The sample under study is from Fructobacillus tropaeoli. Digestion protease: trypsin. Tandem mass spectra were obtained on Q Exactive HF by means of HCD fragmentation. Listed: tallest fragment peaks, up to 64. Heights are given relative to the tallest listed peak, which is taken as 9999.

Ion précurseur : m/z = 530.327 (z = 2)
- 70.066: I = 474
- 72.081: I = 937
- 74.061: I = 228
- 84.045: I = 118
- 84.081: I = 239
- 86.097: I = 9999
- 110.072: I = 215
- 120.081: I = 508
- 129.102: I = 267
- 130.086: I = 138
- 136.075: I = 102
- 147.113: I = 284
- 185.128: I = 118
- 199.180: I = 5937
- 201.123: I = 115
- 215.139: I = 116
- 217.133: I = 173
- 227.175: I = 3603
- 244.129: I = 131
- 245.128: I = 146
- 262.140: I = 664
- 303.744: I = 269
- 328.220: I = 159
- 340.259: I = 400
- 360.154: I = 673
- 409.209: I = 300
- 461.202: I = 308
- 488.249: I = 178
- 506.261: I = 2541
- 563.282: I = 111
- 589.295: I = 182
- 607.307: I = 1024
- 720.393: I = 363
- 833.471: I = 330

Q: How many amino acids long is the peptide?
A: 9 residues in total.

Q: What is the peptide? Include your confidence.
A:
1. LLLITPFDK (0.99)

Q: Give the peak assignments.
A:
70.07  P immonium
74.06  T immonium
84.08  K-NH3 immonium
86.10  L/I immonium
120.08  F immonium
129.10  y1-H2O+
130.09  y1-NH3+
147.11  y1+
199.18  a2+
215.14  internal IT
217.13  internal PF-CO
227.18  b2+
244.13  y2-H2O+
245.13  internal PF
262.14  y2+
328.22  internal LIT
340.26  b3+
360.15  internal PFD
409.21  y3+
461.20  internal TPFD
488.25  y4-H2O+
506.26  y4+
589.30  y5-H2O+
607.31  y5+
720.39  y6+
833.47  y7+

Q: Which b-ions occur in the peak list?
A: b2 and b3.

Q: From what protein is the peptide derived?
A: Ribosome-recycling factor (frr, A0ABM9MSH1), residues 63 to 71.

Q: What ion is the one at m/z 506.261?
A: The peak at m/z 506.261 is y4+: the last 4 residues (PFDK), charge 1+.

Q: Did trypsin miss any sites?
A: No missed sites.